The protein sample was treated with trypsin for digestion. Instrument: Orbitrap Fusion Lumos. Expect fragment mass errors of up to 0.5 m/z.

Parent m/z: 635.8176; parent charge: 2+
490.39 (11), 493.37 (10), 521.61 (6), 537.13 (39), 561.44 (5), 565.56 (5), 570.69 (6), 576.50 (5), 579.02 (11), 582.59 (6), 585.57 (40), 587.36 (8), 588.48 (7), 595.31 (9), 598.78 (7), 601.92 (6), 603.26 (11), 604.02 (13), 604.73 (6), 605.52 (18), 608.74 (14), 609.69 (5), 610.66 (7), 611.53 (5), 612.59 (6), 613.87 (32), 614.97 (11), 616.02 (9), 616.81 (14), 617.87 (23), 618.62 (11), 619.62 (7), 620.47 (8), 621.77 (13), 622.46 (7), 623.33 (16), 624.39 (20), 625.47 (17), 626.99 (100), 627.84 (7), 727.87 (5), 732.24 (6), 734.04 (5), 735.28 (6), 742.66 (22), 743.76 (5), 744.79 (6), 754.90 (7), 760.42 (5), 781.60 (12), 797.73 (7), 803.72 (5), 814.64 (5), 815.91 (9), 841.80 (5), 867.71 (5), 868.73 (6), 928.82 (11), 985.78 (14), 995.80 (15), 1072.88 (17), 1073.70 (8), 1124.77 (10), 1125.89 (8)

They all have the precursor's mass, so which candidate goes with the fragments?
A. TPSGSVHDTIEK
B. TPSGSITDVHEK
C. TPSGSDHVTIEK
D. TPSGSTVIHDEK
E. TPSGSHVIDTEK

Select A (TPSGSVHDTIEK).

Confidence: 0.99
Peak identities:
490.39 → y4
605.52 → y5
742.66 → y6
841.80 → y7
928.82 → y8
985.78 → y9
1072.88 → y10
537.13 → y10²⁺
585.57 → y11²⁺
781.60 → b8
995.80 → b10
1124.77 → b11
626.99 → precursor-H2O²⁺
743.76 → y6 M+1
1073.70 → y10 M+1
1125.89 → b11 M+1